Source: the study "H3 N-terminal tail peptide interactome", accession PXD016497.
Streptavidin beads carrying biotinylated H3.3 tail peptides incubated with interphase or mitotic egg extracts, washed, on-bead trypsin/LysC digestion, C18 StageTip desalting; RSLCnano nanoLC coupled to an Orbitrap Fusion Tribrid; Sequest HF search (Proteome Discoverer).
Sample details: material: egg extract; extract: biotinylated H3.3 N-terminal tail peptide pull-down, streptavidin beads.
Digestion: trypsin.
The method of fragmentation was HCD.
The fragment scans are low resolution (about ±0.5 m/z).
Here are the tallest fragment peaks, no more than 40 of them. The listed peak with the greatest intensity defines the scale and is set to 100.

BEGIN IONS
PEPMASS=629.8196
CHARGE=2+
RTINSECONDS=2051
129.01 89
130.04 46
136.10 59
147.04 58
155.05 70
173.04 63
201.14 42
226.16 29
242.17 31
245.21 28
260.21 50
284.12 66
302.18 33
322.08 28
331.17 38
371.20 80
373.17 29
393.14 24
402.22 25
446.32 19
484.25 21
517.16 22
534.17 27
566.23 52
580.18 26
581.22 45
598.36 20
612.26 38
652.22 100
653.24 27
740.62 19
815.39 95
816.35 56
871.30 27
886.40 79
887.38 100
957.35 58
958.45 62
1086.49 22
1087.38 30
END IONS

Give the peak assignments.
- 652.22: y6
- 815.39: y7
- 129.01: y1-H2O
- 886.40: y8
- 155.05: b2-H2O
- 284.12: b3-H2O
- 173.04: b2
- 136.10: Y immonium
- 957.35: y9
- 147.04: y1
- 816.35: y7 isotope
- 260.21: y2
- 581.22: y5
- 331.17: y3
- 302.18: b3
- 242.17: y2-H2O
- 373.17: b4
- 653.24: y6 isotope
- 1086.49: y10

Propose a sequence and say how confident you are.
ATEAAYASYALK
ID confidence: 0.99

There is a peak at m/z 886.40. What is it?
m/z 886.40: y8, the last 8 residues (AYASYALK), charge 1+.

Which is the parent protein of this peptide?
RNA-binding protein 14 (rbm14.L, Q32N78), residues 188 to 199; the same sequence is also encoded elsewhere (other genes: 1).

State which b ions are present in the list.
b2, b3 and b4.